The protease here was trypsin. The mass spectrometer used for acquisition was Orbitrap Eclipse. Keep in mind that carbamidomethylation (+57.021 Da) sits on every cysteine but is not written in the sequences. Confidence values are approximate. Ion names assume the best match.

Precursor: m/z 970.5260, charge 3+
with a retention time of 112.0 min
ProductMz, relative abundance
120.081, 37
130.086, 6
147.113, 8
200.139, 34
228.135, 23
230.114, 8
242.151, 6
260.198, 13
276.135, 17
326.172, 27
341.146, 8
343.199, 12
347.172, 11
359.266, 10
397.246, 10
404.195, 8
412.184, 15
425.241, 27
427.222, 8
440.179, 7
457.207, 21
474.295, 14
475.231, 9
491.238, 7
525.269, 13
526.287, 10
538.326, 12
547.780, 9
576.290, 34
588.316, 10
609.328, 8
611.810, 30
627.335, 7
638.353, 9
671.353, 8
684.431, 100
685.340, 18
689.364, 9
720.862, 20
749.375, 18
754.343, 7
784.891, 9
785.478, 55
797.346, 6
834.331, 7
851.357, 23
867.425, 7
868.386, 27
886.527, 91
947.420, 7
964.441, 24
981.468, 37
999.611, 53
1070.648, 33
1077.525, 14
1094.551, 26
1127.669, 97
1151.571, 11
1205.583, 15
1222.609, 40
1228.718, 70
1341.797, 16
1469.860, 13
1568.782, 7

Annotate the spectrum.
147.113 -> y1; 260.198 -> y2; 359.266 -> y3; 474.295 -> y4; 684.431 -> y6; 785.478 -> y7; 886.527 -> y8; 999.611 -> y9; 1070.648 -> y10; 1127.669 -> y11; 1228.718 -> y12; 1341.797 -> y13; 1469.860 -> y15; 228.135 -> b2; 457.207 -> b4; 797.346 -> b7; 868.386 -> b8; 981.468 -> b9; 1094.551 -> b10; 1151.571 -> b11; 1222.609 -> b12; 1568.782 -> b16; 130.086 -> y1-NH3; 440.179 -> b4-NH3; 851.357 -> b8-NH3; 964.441 -> b9-NH3; 1077.525 -> b10-NH3; 1205.583 -> b12-NH3; 200.139 -> a2; 230.114 -> internal TGA; 242.151 -> internal IGA; 276.135 -> internal GAF; 326.172 -> internal PLD; 341.146 -> internal PEN; 343.199 -> internal GALT; 347.172 -> internal GAFA; 412.184 -> internal PENA; 425.241 -> internal PLDV; 427.222 -> internal TPLD; 525.269 -> internal PENAI; 538.326 -> internal PLDVI; 638.353 -> internal PENAII; 120.081 -> imm. F

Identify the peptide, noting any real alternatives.
1) NLNDPENAIIGAFAGALTGAITTPLDVIK, probability 99%

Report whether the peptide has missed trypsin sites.
The peptide contains none.

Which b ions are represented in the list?
b2, b4, b7, b8, b9, b10, b11, b12 and b16.

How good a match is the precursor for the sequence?
Theoretical m/z 970.5255; mass error +0.5 ppm.

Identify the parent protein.
S-adenosylmethionine carrier 1 (KIW84_071365, A0A9D4ZUQ4, Pisum sativum), residues 218 to 246.